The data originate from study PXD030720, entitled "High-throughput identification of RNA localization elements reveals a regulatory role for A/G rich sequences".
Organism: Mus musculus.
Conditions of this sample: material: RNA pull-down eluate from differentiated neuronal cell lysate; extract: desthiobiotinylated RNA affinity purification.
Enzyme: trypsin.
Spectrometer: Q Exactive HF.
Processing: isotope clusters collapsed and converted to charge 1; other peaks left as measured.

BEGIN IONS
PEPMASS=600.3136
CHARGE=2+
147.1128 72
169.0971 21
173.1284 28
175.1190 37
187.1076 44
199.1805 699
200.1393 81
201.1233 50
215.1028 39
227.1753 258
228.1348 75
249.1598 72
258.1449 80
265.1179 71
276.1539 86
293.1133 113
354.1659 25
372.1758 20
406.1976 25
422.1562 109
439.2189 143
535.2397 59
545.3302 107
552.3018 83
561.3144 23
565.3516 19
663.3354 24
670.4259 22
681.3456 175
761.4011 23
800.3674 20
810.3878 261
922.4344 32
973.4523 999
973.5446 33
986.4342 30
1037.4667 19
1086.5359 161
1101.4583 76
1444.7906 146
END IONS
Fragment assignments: 147.1128 is y1, 276.1539 is y2, 439.2189 is y3, 552.3018 is y4, 681.3456 is y5, 810.3878 is y6, 973.4523 is y7, 1086.5359 is y8, 227.1753 is b2, 761.4011 is b6, 258.1449 is y2-H2O, 663.3354 is y5-H2O, 199.1805 is a2, 265.1179 is int YE-CO, 293.1133 is int YE, 354.1659 is int EEL-H2O, 372.1758 is int EEL, 406.1976 is int LYE, 422.1562 is int YEE, 535.2397 is int LYEE
Call: LLYEELYEK (99%)
Molecular formula: C57H86N10O18
Theoretical neutral mass: 1198.6122 Da
Precursor mass error: +0.4 ppm
Intensity explained: 78%